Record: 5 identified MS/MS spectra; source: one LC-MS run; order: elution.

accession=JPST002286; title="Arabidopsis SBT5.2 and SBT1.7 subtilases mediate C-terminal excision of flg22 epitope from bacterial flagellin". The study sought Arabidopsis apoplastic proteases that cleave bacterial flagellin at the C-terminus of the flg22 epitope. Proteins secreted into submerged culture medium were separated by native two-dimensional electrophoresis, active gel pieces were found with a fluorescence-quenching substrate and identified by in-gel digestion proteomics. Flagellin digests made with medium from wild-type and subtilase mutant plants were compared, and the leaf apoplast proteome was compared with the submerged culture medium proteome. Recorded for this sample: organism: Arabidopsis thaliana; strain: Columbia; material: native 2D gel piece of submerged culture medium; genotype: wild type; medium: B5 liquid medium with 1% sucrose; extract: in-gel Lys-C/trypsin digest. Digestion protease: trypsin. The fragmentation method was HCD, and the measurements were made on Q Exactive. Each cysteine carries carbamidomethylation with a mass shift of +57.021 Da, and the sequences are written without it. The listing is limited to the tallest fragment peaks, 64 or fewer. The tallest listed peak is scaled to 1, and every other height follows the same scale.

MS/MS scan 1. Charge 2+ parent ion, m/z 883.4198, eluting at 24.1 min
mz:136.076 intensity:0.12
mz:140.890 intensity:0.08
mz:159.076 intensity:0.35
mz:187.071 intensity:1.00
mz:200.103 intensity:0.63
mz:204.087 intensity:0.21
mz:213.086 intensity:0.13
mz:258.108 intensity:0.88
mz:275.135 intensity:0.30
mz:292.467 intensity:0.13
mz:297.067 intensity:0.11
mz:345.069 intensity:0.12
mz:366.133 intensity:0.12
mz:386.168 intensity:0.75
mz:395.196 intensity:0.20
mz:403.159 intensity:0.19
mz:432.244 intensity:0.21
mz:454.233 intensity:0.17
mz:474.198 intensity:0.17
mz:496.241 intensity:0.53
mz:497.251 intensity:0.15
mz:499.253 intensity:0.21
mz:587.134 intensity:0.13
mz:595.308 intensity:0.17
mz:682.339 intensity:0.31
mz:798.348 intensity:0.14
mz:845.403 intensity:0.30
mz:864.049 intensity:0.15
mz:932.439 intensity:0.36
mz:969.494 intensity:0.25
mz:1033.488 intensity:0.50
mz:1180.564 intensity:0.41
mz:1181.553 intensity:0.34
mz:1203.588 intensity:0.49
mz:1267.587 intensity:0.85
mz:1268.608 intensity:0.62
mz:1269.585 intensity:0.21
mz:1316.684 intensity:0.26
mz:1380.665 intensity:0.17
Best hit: DAAQISFTSYSVTM[Oxidation]TK
Estimated probability: 0.99
Residues the ladder does not order: D1-A2, M14-K16
Fragment ions:
mz:136.076 intensity:0.12 ann:Y immonium
mz:140.890 intensity:0.08 ann:unassigned
mz:159.076 intensity:0.35 ann:a2
mz:187.071 intensity:1.00 ann:b2
mz:200.103 intensity:0.63 ann:internal-AQ
mz:204.087 intensity:0.21 ann:unassigned
mz:213.086 intensity:0.13 ann:unassigned
mz:258.108 intensity:0.88 ann:b3
mz:275.135 intensity:0.30 ann:unassigned
mz:292.467 intensity:0.13 ann:unassigned
mz:297.067 intensity:0.11 ann:unassigned
mz:345.069 intensity:0.12 ann:unassigned
mz:366.133 intensity:0.12 ann:unassigned
mz:386.168 intensity:0.75 ann:b4
mz:395.196 intensity:0.20 ann:y3
mz:403.159 intensity:0.19 ann:unassigned
mz:432.244 intensity:0.21 ann:y4-CH4SO
mz:454.233 intensity:0.17 ann:unassigned
mz:474.198 intensity:0.17 ann:unassigned
mz:496.241 intensity:0.53 ann:y4
mz:497.251 intensity:0.15 ann:unassigned
mz:499.253 intensity:0.21 ann:b5
mz:587.134 intensity:0.13 ann:unassigned
mz:595.308 intensity:0.17 ann:y5
mz:682.339 intensity:0.31 ann:y6
mz:798.348 intensity:0.14 ann:unassigned
mz:845.403 intensity:0.30 ann:y7
mz:864.049 intensity:0.15 ann:unassigned
mz:932.439 intensity:0.36 ann:y8
mz:969.494 intensity:0.25 ann:y9-CH4SO
mz:1033.488 intensity:0.50 ann:y9
mz:1180.564 intensity:0.41 ann:y10
mz:1181.553 intensity:0.34 ann:unassigned
mz:1203.588 intensity:0.49 ann:y11-CH4SO
mz:1267.587 intensity:0.85 ann:y11
mz:1268.608 intensity:0.62 ann:unassigned
mz:1269.585 intensity:0.21 ann:unassigned
mz:1316.684 intensity:0.26 ann:unassigned
mz:1380.665 intensity:0.17 ann:y12

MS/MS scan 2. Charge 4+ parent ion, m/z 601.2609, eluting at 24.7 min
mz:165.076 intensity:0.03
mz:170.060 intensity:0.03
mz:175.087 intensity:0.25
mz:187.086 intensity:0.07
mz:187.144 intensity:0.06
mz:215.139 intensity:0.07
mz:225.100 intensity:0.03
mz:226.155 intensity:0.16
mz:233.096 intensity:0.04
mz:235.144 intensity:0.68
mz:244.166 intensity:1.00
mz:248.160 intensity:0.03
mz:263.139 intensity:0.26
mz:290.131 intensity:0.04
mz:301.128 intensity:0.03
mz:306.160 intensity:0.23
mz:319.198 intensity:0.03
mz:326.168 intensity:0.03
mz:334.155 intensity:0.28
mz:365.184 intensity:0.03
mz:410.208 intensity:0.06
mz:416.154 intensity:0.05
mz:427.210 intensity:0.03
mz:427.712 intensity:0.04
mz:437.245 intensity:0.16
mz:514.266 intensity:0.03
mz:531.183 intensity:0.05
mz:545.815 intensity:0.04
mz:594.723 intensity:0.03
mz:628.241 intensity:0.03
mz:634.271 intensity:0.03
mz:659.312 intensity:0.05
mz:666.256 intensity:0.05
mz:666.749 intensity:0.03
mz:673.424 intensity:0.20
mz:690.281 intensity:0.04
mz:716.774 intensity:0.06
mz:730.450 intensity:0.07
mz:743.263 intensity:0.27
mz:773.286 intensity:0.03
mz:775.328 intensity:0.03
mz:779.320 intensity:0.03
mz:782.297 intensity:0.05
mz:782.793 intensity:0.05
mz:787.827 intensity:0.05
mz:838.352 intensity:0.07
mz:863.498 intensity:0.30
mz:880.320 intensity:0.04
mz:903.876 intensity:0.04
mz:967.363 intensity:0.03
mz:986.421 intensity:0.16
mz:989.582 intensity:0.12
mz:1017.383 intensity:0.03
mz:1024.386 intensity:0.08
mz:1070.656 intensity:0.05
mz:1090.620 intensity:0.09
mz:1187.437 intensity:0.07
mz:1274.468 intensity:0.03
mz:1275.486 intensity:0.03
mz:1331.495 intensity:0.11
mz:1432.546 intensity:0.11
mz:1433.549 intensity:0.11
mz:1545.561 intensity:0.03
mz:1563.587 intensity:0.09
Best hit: YVFWMTGSYGSHPDDHYDPK
Estimated probability: 0.90
From protein: Polygalacturonase (At4g23500, A0A5S9XVT1); Residues the ladder does not order: Y1-V2, G7-Y9, G10-H12, P13-D15, H16-D18, P19-K20
Fragment ions:
mz:165.076 intensity:0.03 ann:unassigned
mz:170.060 intensity:0.03 ann:unassigned
mz:175.087 intensity:0.25 ann:unassigned
mz:187.086 intensity:0.07 ann:unassigned
mz:187.144 intensity:0.06 ann:unassigned
mz:215.139 intensity:0.07 ann:unassigned
mz:225.100 intensity:0.03 ann:unassigned
mz:226.155 intensity:0.16 ann:y2-H2O
mz:233.096 intensity:0.04 ann:unassigned
mz:235.144 intensity:0.68 ann:a2
mz:244.166 intensity:1.00 ann:y2
mz:248.160 intensity:0.03 ann:unassigned
mz:263.139 intensity:0.26 ann:b2
mz:290.131 intensity:0.04 ann:unassigned
mz:301.128 intensity:0.03 ann:unassigned
mz:306.160 intensity:0.23 ann:unassigned
mz:319.198 intensity:0.03 ann:unassigned
mz:326.168 intensity:0.03 ann:unassigned
mz:334.155 intensity:0.28 ann:unassigned
mz:365.184 intensity:0.03 ann:unassigned
mz:410.208 intensity:0.06 ann:b3
mz:416.154 intensity:0.05 ann:internal-DHY
mz:427.210 intensity:0.03 ann:unassigned
mz:427.712 intensity:0.04 ann:unassigned
mz:437.245 intensity:0.16 ann:unassigned
mz:514.266 intensity:0.03 ann:unassigned
mz:531.183 intensity:0.05 ann:internal-DDHY
mz:545.815 intensity:0.04 ann:unassigned
mz:594.723 intensity:0.03 ann:unassigned
mz:628.241 intensity:0.03 ann:internal-PDDHY
mz:634.271 intensity:0.03 ann:y11++
mz:659.312 intensity:0.05 ann:y5
mz:666.256 intensity:0.05 ann:unassigned
mz:666.749 intensity:0.03 ann:unassigned
mz:673.424 intensity:0.20 ann:unassigned
mz:690.281 intensity:0.04 ann:unassigned
mz:716.774 intensity:0.06 ann:unassigned
mz:730.450 intensity:0.07 ann:unassigned
mz:743.263 intensity:0.27 ann:internal-PDDHYD
mz:773.286 intensity:0.03 ann:unassigned
mz:775.328 intensity:0.03 ann:unassigned
mz:779.320 intensity:0.03 ann:y14-NH3++
mz:782.297 intensity:0.05 ann:unassigned
mz:782.793 intensity:0.05 ann:unassigned
mz:787.827 intensity:0.05 ann:y14++
mz:838.352 intensity:0.07 ann:y15++
mz:863.498 intensity:0.30 ann:unassigned
mz:880.320 intensity:0.04 ann:unassigned
mz:903.876 intensity:0.04 ann:y16++
mz:967.363 intensity:0.03 ann:unassigned
mz:986.421 intensity:0.16 ann:y8
mz:989.582 intensity:0.12 ann:unassigned
mz:1017.383 intensity:0.03 ann:unassigned
mz:1024.386 intensity:0.08 ann:unassigned
mz:1070.656 intensity:0.05 ann:unassigned
mz:1090.620 intensity:0.09 ann:unassigned
mz:1187.437 intensity:0.07 ann:unassigned
mz:1274.468 intensity:0.03 ann:unassigned
mz:1275.486 intensity:0.03 ann:unassigned
mz:1331.495 intensity:0.11 ann:unassigned
mz:1432.546 intensity:0.11 ann:unassigned
mz:1433.549 intensity:0.11 ann:unassigned
mz:1545.561 intensity:0.03 ann:unassigned
mz:1563.587 intensity:0.09 ann:unassigned

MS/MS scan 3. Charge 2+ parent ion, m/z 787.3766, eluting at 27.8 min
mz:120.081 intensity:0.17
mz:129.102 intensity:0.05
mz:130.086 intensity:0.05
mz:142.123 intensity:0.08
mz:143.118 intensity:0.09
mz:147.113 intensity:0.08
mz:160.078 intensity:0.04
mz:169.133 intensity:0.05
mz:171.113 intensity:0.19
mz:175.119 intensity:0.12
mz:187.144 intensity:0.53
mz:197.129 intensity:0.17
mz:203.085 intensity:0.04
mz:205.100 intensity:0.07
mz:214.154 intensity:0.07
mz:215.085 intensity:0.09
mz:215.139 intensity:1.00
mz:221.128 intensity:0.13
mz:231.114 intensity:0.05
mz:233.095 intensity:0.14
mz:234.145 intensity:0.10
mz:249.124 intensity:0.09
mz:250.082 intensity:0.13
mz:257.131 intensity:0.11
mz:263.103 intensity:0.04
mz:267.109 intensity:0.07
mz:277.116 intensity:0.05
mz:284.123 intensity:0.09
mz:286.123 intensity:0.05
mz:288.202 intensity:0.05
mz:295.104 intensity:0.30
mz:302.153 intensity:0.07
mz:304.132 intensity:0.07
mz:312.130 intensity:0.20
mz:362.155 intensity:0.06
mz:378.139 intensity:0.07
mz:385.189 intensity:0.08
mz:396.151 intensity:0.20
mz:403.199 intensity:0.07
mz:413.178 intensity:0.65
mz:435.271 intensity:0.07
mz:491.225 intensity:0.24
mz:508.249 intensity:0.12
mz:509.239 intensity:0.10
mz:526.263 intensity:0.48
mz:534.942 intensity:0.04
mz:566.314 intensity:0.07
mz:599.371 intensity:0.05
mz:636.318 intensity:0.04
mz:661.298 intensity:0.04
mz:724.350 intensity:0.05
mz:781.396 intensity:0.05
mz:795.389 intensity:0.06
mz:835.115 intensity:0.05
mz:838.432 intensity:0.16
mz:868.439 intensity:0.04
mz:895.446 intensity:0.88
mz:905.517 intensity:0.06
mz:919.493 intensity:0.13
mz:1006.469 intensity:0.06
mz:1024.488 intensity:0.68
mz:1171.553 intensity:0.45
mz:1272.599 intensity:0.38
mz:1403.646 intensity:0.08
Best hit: VAMTFEGGSQMFLR
Estimated probability: 0.99
Residues the ladder does not order: V1-A2, S9-Q10
Fragment ions:
mz:120.081 intensity:0.17 ann:F immonium
mz:129.102 intensity:0.05 ann:unassigned
mz:130.086 intensity:0.05 ann:unassigned
mz:142.123 intensity:0.08 ann:unassigned
mz:143.118 intensity:0.09 ann:a2
mz:147.113 intensity:0.08 ann:unassigned
mz:160.078 intensity:0.04 ann:unassigned
mz:169.133 intensity:0.05 ann:unassigned
mz:171.113 intensity:0.19 ann:b2
mz:175.119 intensity:0.12 ann:y1
mz:187.144 intensity:0.53 ann:unassigned
mz:197.129 intensity:0.17 ann:unassigned
mz:203.085 intensity:0.04 ann:unassigned
mz:205.100 intensity:0.07 ann:unassigned
mz:214.154 intensity:0.07 ann:unassigned
mz:215.085 intensity:0.09 ann:unassigned
mz:215.139 intensity:1.00 ann:unassigned
mz:221.128 intensity:0.13 ann:unassigned
mz:231.114 intensity:0.05 ann:unassigned
mz:233.095 intensity:0.14 ann:unassigned
mz:234.145 intensity:0.10 ann:unassigned
mz:249.124 intensity:0.09 ann:unassigned
mz:250.082 intensity:0.13 ann:unassigned
mz:257.131 intensity:0.11 ann:unassigned
mz:263.103 intensity:0.04 ann:unassigned
mz:267.109 intensity:0.07 ann:unassigned
mz:277.116 intensity:0.05 ann:unassigned
mz:284.123 intensity:0.09 ann:unassigned
mz:286.123 intensity:0.05 ann:internal-AMT-H2O
mz:288.202 intensity:0.05 ann:y2
mz:295.104 intensity:0.30 ann:unassigned
mz:302.153 intensity:0.07 ann:b3
mz:304.132 intensity:0.07 ann:internal-AMT
mz:312.130 intensity:0.20 ann:unassigned
mz:362.155 intensity:0.06 ann:unassigned
mz:378.139 intensity:0.07 ann:unassigned
mz:385.189 intensity:0.08 ann:b4-H2O
mz:396.151 intensity:0.20 ann:unassigned
mz:403.199 intensity:0.07 ann:b4
mz:413.178 intensity:0.65 ann:unassigned
mz:435.271 intensity:0.07 ann:y3
mz:491.225 intensity:0.24 ann:unassigned
mz:508.249 intensity:0.12 ann:unassigned
mz:509.239 intensity:0.10 ann:unassigned
mz:526.263 intensity:0.48 ann:unassigned
mz:534.942 intensity:0.04 ann:unassigned
mz:566.314 intensity:0.07 ann:y4
mz:599.371 intensity:0.05 ann:unassigned
mz:636.318 intensity:0.04 ann:unassigned
mz:661.298 intensity:0.04 ann:b6-H2O
mz:724.350 intensity:0.05 ann:unassigned
mz:781.396 intensity:0.05 ann:y6
mz:795.389 intensity:0.06 ann:unassigned
mz:835.115 intensity:0.05 ann:unassigned
mz:838.432 intensity:0.16 ann:y7
mz:868.439 intensity:0.04 ann:unassigned
mz:895.446 intensity:0.88 ann:y8
mz:905.517 intensity:0.06 ann:unassigned
mz:919.493 intensity:0.13 ann:unassigned
mz:1006.469 intensity:0.06 ann:y9-H2O
mz:1024.488 intensity:0.68 ann:y9
mz:1171.553 intensity:0.45 ann:y10
mz:1272.599 intensity:0.38 ann:y11
mz:1403.646 intensity:0.08 ann:y12

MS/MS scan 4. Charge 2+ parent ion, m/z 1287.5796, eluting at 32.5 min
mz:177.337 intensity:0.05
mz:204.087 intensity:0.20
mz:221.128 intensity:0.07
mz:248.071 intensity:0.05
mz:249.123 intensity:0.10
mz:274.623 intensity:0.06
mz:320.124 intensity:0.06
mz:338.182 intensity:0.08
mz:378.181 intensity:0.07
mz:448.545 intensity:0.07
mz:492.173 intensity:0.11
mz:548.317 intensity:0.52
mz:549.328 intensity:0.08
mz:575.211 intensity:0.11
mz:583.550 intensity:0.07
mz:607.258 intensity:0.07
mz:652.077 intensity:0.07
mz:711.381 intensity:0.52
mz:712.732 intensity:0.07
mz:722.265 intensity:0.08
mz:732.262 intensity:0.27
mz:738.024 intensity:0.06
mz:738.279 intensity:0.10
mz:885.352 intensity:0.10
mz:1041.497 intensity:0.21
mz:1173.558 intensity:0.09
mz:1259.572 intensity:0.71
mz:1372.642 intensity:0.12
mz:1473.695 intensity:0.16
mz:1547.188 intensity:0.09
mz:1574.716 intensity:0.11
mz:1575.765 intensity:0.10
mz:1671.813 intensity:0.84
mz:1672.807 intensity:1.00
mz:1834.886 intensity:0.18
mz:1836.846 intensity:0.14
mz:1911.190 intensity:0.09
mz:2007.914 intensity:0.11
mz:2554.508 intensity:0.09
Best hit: FTFGDGDYPTTISMTNDYPIYR
Estimated probability: 0.90
Residues the ladder does not order: F1-T2, F3-Y8, P9-T10, S13-M14, T15-D17, P19-I20, Y21-R22
Fragment ions:
mz:177.337 intensity:0.05 ann:unassigned
mz:204.087 intensity:0.20 ann:unassigned
mz:221.128 intensity:0.07 ann:a2
mz:248.071 intensity:0.05 ann:unassigned
mz:249.123 intensity:0.10 ann:b2
mz:274.623 intensity:0.06 ann:unassigned
mz:320.124 intensity:0.06 ann:internal-FGD
mz:338.182 intensity:0.08 ann:y2
mz:378.181 intensity:0.07 ann:b3-H2O
mz:448.545 intensity:0.07 ann:unassigned
mz:492.173 intensity:0.11 ann:unassigned
mz:548.317 intensity:0.52 ann:y4
mz:549.328 intensity:0.08 ann:unassigned
mz:575.211 intensity:0.11 ann:unassigned
mz:583.550 intensity:0.07 ann:unassigned
mz:607.258 intensity:0.07 ann:unassigned
mz:652.077 intensity:0.07 ann:unassigned
mz:711.381 intensity:0.52 ann:y5
mz:712.732 intensity:0.07 ann:unassigned
mz:722.265 intensity:0.08 ann:unassigned
mz:732.262 intensity:0.27 ann:unassigned
mz:738.024 intensity:0.06 ann:unassigned
mz:738.279 intensity:0.10 ann:unassigned
mz:885.352 intensity:0.10 ann:unassigned
mz:1041.497 intensity:0.21 ann:y8
mz:1173.558 intensity:0.09 ann:unassigned
mz:1259.572 intensity:0.71 ann:y10
mz:1372.642 intensity:0.12 ann:y11
mz:1473.695 intensity:0.16 ann:y12
mz:1547.188 intensity:0.09 ann:unassigned
mz:1574.716 intensity:0.11 ann:unassigned
mz:1575.765 intensity:0.10 ann:unassigned
mz:1671.813 intensity:0.84 ann:y14
mz:1672.807 intensity:1.00 ann:y14 isotope
mz:1834.886 intensity:0.18 ann:unassigned
mz:1836.846 intensity:0.14 ann:unassigned
mz:1911.190 intensity:0.09 ann:unassigned
mz:2007.914 intensity:0.11 ann:unassigned
mz:2554.508 intensity:0.09 ann:unassigned

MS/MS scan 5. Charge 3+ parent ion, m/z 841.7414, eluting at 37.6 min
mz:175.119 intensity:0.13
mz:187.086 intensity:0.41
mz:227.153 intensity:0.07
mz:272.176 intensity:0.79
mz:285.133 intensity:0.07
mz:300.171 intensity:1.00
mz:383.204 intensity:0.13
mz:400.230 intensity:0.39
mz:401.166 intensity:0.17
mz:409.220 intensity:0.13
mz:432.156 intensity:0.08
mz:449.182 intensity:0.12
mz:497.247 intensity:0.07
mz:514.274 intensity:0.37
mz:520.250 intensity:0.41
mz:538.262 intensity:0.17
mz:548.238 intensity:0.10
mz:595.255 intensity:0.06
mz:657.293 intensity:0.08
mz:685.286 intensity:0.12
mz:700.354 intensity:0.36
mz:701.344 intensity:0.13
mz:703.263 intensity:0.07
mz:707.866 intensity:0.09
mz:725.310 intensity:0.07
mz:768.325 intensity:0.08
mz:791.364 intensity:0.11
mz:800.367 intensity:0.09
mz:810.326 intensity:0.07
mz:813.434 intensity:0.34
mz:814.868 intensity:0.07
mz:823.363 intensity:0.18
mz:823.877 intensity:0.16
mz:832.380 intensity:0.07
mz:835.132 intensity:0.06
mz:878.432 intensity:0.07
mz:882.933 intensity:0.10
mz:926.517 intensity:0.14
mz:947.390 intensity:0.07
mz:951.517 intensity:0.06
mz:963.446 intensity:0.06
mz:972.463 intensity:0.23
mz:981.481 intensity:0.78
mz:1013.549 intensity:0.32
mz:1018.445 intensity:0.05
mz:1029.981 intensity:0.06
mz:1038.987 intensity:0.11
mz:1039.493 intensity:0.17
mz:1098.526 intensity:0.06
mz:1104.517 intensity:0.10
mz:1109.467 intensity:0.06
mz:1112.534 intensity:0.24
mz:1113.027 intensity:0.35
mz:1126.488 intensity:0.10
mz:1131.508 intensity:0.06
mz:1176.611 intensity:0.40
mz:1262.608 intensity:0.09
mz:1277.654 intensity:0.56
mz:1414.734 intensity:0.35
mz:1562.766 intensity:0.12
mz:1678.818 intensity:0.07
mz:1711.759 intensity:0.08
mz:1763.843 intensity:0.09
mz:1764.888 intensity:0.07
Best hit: LWFDPTSDFHTYSILWNPQR
Estimated probability: 0.99
Residues the ladder does not order: L1-W2, P5-T6, S7-F9, P18-Q19
Fragment ions:
mz:175.119 intensity:0.13 ann:y1
mz:187.086 intensity:0.41 ann:unassigned
mz:227.153 intensity:0.07 ann:unassigned
mz:272.176 intensity:0.79 ann:a2
mz:285.133 intensity:0.07 ann:internal-FH
mz:300.171 intensity:1.00 ann:b2
mz:383.204 intensity:0.13 ann:y3-NH3
mz:400.230 intensity:0.39 ann:y3
mz:401.166 intensity:0.17 ann:internal-DPTS
mz:409.220 intensity:0.13 ann:unassigned
mz:432.156 intensity:0.08 ann:unassigned
mz:449.182 intensity:0.12 ann:internal-WFD
mz:497.247 intensity:0.07 ann:y4-NH3
mz:514.274 intensity:0.37 ann:y4
mz:520.250 intensity:0.41 ann:unassigned
mz:538.262 intensity:0.17 ann:unassigned
mz:548.238 intensity:0.10 ann:internal-PTSDF
mz:595.255 intensity:0.06 ann:unassigned
mz:657.293 intensity:0.08 ann:unassigned
mz:685.286 intensity:0.12 ann:unassigned
mz:700.354 intensity:0.36 ann:y5
mz:701.344 intensity:0.13 ann:unassigned
mz:703.263 intensity:0.07 ann:unassigned
mz:707.866 intensity:0.09 ann:y11++
mz:725.310 intensity:0.07 ann:unassigned
mz:768.325 intensity:0.08 ann:unassigned
mz:791.364 intensity:0.11 ann:unassigned
mz:800.367 intensity:0.09 ann:unassigned
mz:810.326 intensity:0.07 ann:unassigned
mz:813.434 intensity:0.34 ann:y6
mz:814.868 intensity:0.07 ann:unassigned
mz:823.363 intensity:0.18 ann:unassigned
mz:823.877 intensity:0.16 ann:unassigned
mz:832.380 intensity:0.07 ann:unassigned
mz:835.132 intensity:0.06 ann:unassigned
mz:878.432 intensity:0.07 ann:unassigned
mz:882.933 intensity:0.10 ann:unassigned
mz:926.517 intensity:0.14 ann:y7
mz:947.390 intensity:0.07 ann:unassigned
mz:951.517 intensity:0.06 ann:unassigned
mz:963.446 intensity:0.06 ann:unassigned
mz:972.463 intensity:0.23 ann:y16-H2O++
mz:981.481 intensity:0.78 ann:y16++
mz:1013.549 intensity:0.32 ann:y8
mz:1018.445 intensity:0.05 ann:unassigned
mz:1029.981 intensity:0.06 ann:y17-H2O++
mz:1038.987 intensity:0.11 ann:y17++
mz:1039.493 intensity:0.17 ann:y17++ isotope
mz:1098.526 intensity:0.06 ann:unassigned
mz:1104.517 intensity:0.10 ann:unassigned
mz:1109.467 intensity:0.06 ann:unassigned
mz:1112.534 intensity:0.24 ann:y18++
mz:1113.027 intensity:0.35 ann:y18++ isotope
mz:1126.488 intensity:0.10 ann:unassigned
mz:1131.508 intensity:0.06 ann:unassigned
mz:1176.611 intensity:0.40 ann:y9
mz:1262.608 intensity:0.09 ann:unassigned
mz:1277.654 intensity:0.56 ann:y10
mz:1414.734 intensity:0.35 ann:y11
mz:1562.766 intensity:0.12 ann:unassigned
mz:1678.818 intensity:0.07 ann:unassigned
mz:1711.759 intensity:0.08 ann:unassigned
mz:1763.843 intensity:0.09 ann:y14
mz:1764.888 intensity:0.07 ann:unassigned